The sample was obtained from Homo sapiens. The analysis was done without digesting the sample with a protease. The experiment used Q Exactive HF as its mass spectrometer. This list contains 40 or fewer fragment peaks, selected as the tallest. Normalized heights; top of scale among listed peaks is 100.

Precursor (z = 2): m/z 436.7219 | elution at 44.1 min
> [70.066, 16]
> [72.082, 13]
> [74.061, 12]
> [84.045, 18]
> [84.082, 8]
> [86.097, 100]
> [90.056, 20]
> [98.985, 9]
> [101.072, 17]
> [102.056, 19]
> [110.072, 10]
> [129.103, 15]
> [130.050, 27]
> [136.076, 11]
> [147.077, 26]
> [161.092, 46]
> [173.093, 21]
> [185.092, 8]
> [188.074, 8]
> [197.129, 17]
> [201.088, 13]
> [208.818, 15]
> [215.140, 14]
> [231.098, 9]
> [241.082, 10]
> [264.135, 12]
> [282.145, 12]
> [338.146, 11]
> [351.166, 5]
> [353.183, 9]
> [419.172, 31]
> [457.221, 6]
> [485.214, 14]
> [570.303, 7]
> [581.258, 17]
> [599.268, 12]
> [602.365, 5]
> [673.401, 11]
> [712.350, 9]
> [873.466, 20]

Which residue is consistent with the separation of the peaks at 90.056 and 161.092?
The match is alanine (A): gap 71.036, residue mass 71.037.

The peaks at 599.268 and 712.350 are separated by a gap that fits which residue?
The observed gap, 113.082, agrees with the residue mass of leucine or isoleucine (L/I), 113.084.

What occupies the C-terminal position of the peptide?
Alanine (A).

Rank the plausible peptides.
TESPPSLAA
Confidence in the match: secure

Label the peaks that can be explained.
70.066 = imm(P), 74.061 = a1, 84.045 = imm(E-H2O), 86.097 = imm(L/I), 90.056 = y1, 102.056 = imm(E), 161.092 = y2, 231.098 = b2, 264.135 = int(SPP-H2O), 282.145 = int(SPP), 581.258 = b6-H2O, 599.268 = b6, 712.350 = b7

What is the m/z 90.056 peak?
What appears at m/z 90.056 is y1, namely the last residue (A), charge 1+.